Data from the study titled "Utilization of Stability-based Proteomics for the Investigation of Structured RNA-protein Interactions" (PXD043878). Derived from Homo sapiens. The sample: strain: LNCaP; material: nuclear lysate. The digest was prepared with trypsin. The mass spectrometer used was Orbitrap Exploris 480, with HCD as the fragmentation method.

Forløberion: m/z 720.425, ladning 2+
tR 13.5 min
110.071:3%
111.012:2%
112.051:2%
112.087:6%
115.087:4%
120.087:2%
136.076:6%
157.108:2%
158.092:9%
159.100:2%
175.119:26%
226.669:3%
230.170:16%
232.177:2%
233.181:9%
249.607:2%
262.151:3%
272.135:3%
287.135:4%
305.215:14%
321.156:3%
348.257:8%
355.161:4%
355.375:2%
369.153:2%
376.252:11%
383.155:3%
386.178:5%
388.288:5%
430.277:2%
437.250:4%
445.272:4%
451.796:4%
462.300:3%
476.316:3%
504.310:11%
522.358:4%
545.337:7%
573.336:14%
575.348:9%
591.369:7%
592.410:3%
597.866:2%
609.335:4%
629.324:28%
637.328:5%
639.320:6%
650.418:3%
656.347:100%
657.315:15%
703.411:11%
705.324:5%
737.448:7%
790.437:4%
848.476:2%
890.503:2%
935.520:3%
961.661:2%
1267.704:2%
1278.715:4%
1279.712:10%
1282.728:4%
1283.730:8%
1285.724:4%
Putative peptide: [TMTpro]-AQAQSQK[TMTpro]A
How sure: 99%
Modifications: a TMTpro tag on the N-terminus and a TMTpro tag on K7
Elemental formula: C49[13C]14H108N14[15N]4O19
Monoisotopic mass: 1438.8389 Da
Explained intensity: 18%
Backbone bonds with an ion: 6 of 7
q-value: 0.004
From protein: Large ribosomal subunit protein eL34 (RPL34, P49207)
Measured neutral mass: 1438.835 Da
Cleavage: one end was not made by the enzyme
Order not shown by the fragments: K7-A8
Identified fragments: 522.36 y2 | 650.42 y3 | 737.45 y4 | 376.25 b1 | 504.31 b2 | 575.35 b3 | 703.41 b4 | 790.44 b5 | 848.48 y5-17 | 348.26 a1 | 476.32 a2 | 305.22 intact tag